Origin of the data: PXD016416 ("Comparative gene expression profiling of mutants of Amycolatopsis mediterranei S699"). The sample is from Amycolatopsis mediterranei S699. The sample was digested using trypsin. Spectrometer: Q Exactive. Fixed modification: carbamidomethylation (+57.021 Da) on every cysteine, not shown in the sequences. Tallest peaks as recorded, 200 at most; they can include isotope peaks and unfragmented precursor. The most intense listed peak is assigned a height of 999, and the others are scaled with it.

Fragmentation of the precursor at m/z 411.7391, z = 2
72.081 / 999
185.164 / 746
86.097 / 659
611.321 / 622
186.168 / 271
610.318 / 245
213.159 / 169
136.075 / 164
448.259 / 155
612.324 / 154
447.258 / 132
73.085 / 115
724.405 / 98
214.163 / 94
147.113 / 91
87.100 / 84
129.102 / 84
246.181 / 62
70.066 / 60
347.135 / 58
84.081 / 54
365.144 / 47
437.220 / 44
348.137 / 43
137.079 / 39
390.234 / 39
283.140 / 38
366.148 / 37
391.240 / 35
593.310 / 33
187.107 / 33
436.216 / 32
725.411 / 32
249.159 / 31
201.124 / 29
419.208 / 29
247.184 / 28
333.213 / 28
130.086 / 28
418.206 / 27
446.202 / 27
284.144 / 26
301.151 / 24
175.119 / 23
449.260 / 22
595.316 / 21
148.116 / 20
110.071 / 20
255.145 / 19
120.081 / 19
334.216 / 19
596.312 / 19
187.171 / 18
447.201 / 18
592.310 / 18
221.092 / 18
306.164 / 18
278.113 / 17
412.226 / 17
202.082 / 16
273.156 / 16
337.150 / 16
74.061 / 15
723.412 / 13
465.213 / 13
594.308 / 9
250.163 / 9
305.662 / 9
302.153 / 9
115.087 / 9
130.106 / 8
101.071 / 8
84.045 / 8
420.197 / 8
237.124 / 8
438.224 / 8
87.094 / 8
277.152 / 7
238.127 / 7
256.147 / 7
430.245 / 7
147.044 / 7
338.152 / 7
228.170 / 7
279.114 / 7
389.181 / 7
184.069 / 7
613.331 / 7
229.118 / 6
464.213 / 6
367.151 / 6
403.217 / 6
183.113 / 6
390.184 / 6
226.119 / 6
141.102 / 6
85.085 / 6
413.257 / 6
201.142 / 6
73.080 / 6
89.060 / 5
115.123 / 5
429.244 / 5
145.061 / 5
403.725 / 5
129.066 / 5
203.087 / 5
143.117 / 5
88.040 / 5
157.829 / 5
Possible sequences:
- VLYGGSVK 0.99
Modified residues: none | Calculated mass: 821.4647 Da | Precursor error: -1.3 ppm | Share of listed intensity explained: 62% | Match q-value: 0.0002 | From protein: Triosephosphate isomerase (tpiA, A0A9R0U818) | Position in protein: 213-220 | Taxon: Amycolatopsis mediterranei | Observed mass: 821.464 Da | Residues whose order the peaks leave open: V1-L2
Peak identities:
| m/z | ion |
|---|---|
| 72.08 | imm(V) |
| 185.16 | a2 |
| 86.10 | imm(L/I) |
| 610.32 | y6 |
| 213.16 | b2 |
| 136.08 | imm(Y) |
| 447.26 | y5 |
| 73.09 | imm(V) isotope |
| 147.11 | y1 |
| 87.10 | imm(L/I) isotope |
| 129.10 | y1-18 |
| 246.18 | y2 |
| 84.08 | imm(K-17) |
| 365.14 | internal-YGGS |
| 137.08 | imm(Y) isotope |
| 390.23 | y4 |
| 187.11 | y4-17^2+ |
| 249.16 | internal-LY-28 |
| 333.21 | y3 |
| 130.09 | y1-17 |
| 301.15 | internal-GGSV |
| 148.12 | y1 isotope |
| 592.31 | y6-18 |
| 221.09 | internal-YG |
| 278.11 | internal-YGG |
| 202.08 | internal-GGS |
| 250.16 | internal-LY-28 isotope |
| 305.66 | y6^2+ |
| 302.15 | internal-GGSV isotope |
| 130.11 | y1-18 isotope |
| 277.15 | internal-LY |
| 228.17 | y2-18 |
| 279.11 | internal-YGG isotope |
| 184.07 | internal-GGS-18 |
| 85.09 | imm(K-17) isotope |
| 429.24 | y5-18 |
| 145.06 | internal-GS |
| 203.09 | internal-GGS isotope |